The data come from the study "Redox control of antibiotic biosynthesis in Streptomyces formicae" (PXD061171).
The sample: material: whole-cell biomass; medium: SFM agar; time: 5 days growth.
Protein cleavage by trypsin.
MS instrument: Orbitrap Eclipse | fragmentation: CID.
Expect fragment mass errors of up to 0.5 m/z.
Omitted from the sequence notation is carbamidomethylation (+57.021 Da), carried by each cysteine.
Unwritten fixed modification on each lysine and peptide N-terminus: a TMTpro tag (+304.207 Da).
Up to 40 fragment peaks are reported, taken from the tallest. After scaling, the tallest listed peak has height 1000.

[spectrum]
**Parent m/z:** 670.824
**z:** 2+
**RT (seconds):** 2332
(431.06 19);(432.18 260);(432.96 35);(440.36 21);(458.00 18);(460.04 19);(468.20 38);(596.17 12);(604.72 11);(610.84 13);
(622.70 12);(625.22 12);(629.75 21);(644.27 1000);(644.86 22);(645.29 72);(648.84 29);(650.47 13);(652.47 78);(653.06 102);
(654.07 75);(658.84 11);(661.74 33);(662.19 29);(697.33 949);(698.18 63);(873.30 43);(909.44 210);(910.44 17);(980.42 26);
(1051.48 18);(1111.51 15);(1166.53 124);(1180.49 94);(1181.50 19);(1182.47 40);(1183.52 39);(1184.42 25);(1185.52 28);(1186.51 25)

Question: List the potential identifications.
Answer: YGGDPDAADR
Confidence in the match: high, 99%
Alternative assignments: none close

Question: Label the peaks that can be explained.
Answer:
  644.27 y6
  697.33 b4
  432.18 y4
  909.44 b6
  1166.53 b9
  698.18 b4 M+1
  873.30 y9
  468.20 b1
  661.74 p-18(2+)
  980.42 b7
  440.36 a1
  1051.48 b8
  910.44 b6 M+1

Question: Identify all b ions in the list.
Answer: b1, b4, b6, b7, b8 and b9.

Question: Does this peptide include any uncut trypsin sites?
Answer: None.

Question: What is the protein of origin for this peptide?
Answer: Multi-component regulatory system-10, containing roadblock/LC7 domain (KY5_1429c, A0A291Q4M1), residues 38 to 47.

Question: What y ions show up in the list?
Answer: y4, y6 and y9.